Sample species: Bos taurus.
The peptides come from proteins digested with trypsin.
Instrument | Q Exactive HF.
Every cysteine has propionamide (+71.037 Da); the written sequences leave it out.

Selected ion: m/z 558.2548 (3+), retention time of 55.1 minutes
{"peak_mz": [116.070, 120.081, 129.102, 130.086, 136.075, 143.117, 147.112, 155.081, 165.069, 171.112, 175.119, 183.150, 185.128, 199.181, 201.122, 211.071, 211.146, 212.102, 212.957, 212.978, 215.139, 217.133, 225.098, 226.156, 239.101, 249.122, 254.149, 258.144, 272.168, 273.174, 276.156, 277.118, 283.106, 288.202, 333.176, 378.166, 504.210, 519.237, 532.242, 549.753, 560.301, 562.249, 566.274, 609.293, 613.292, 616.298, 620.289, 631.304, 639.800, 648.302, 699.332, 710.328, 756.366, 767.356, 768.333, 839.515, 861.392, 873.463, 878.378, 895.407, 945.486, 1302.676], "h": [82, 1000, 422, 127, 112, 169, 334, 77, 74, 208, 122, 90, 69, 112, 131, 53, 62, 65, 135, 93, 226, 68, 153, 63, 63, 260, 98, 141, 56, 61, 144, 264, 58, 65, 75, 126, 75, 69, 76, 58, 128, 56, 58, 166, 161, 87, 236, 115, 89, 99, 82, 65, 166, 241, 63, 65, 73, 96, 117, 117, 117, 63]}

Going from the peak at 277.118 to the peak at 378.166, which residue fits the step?
Difference 101.048, in line with threonine (T) (residue mass 101.048).

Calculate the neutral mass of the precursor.
Applying (m/z − 1.00728) × 3 yields 1671.743 Da.

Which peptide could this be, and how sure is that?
{"FETPGVM[+15.9949]QFTNEEK": "99%"}

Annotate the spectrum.
120.081: F immonium
129.102: y1-H2O
130.086: y1-NH3
147.112: y1
155.081: internal PG
249.122: a2
254.149: internal PGV
258.144: y2-H2O
276.156: y2
277.118: b2
378.166: b3
519.237: y4
532.242: b5
613.292: b6-H2O
616.298: y11-CH4SO²⁺
620.289: y5
631.304: b6
648.302: y11²⁺
767.356: y6
878.378: y7-NH3
895.407: y7

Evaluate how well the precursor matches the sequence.
The theoretical m/z is 558.2556, which gives an error of -1.5 ppm.

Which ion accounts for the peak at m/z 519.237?
The signal at m/z 519.237 corresponds to y4, namely the last 4 residues (NEEK), charge 1+.